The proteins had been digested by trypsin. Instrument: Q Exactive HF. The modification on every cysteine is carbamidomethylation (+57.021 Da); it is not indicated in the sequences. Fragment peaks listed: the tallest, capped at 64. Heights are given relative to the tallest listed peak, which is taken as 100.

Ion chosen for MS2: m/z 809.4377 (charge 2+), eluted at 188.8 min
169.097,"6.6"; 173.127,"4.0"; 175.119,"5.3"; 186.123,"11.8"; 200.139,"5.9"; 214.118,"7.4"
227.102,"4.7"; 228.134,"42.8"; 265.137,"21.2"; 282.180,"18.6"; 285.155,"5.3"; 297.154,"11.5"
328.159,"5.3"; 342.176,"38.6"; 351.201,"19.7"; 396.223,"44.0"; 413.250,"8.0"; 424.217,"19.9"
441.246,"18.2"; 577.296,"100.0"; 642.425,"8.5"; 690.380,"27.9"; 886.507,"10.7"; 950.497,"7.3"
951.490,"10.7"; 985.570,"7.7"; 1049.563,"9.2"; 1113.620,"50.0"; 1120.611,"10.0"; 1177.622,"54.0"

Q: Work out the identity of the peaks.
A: [(351.201, "y3 +GFK"), (577.296, "y5 +PE"), (690.380, "y6 +L"), (950.497, "y8 +LM[Oxidation]"), (1049.563, "y9 +V"), (1120.611, "y10 +A"), (1177.622, "y11 +G"), (228.134, "b3 +GGL"), (342.176, "b4 +N"), (441.246, "b5 +V"), (985.570, "y9-CH4SO"), (1113.620, "y11-CH4SO"), (424.217, "b5-NH3"), (200.139, "a3"), (413.250, "a5"), (186.123, "int NV-CO"), (214.118, "int NV"), (227.102, "int PE"), (285.155, "int GLN")]

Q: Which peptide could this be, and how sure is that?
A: {"GGLNVGAVLM[Oxidation]LPEGFK": "99%"}

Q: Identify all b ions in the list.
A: b3, b4 and b5.